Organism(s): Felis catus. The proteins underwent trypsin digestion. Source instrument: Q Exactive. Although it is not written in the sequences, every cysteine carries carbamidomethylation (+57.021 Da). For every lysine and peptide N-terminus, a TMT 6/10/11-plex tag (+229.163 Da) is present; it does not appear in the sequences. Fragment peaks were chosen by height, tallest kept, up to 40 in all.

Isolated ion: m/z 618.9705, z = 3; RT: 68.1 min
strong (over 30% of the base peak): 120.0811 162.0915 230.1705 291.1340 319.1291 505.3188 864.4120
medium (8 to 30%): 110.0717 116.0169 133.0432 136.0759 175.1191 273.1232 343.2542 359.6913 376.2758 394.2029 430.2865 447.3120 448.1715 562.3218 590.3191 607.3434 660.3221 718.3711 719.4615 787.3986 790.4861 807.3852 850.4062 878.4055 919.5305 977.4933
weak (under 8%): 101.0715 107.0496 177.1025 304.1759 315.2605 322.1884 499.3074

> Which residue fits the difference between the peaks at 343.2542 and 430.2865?
The distance between the peaks is 87.0323, which fits the residue mass of serine (S), 87.0320.

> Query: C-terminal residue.
Arginine (R)

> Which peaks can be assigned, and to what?
  864.4120 y8
  120.0811 imm(F)
  230.1705 whole tag
  133.0432 imm(C(cam))
  660.3221 y6
  590.3191 b3
  718.3711 b4
  110.0717 imm(H)
  430.2865 b2
  343.2542 b1
  175.1191 y1
  878.4055 b5
  807.3852 y7
  850.4062 a5
  977.4933 y9
  562.3218 a3
  304.1759 y2-H2O
  101.0715 imm(Q)
  322.1884 y2
  315.2605 a1

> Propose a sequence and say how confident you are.
LSCQCLGFGSGHFR
Posterior probability: 0.99
Other contenders: none

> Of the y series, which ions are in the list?
y1, y2, y6, y7, y8 and y9.

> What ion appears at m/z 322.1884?
Ion y2 is the peak at m/z 322.1884: the last 2 residues (FR), charge 1+.